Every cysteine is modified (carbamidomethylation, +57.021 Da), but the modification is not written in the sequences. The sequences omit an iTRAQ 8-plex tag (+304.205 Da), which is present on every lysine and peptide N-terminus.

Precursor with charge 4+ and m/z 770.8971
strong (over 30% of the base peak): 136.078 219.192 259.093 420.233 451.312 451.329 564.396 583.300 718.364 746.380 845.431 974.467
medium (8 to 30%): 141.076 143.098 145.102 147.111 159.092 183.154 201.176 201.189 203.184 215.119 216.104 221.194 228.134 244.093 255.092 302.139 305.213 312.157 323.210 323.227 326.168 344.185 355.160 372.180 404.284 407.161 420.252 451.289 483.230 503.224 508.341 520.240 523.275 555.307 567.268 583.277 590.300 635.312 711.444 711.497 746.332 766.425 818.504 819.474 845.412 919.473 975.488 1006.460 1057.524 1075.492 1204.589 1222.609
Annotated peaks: y1 at 451.312 | y2 at 564.396 | b1 at 420.233 | b2 at 583.300 | b3 at 746.380 | b4 at 845.431 | b5 at 974.467 | b7 at 1222.609 | b6-18 at 1057.524 | b7-18 at 1204.589 | a2 at 555.307 | a3 at 718.364 | imm Y at 136.078
Ranked matches: {"DYYVETFGTNVQIYDQEFLK": "very likely"}
Molecular formula: C129[13C]14H210N30[15N]2O43
Monoisotopic mass: 3079.5640 Da
Precursor error: -1.5 ppm
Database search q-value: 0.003
Protein match: Serine protease EDA2 (Ahy_A09g041871, A0A445BE09)
Measured neutral mass: 3079.559 Da
Order not fixed by the main ion series: T6-F7, G8-F18

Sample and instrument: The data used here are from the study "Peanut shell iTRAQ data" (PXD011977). Species: Arachis hypogaea. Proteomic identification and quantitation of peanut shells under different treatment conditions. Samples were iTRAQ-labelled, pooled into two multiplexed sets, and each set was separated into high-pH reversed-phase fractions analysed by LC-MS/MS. Proteins were digested with trypsin. Acquisition instrument: TripleTOF 5600.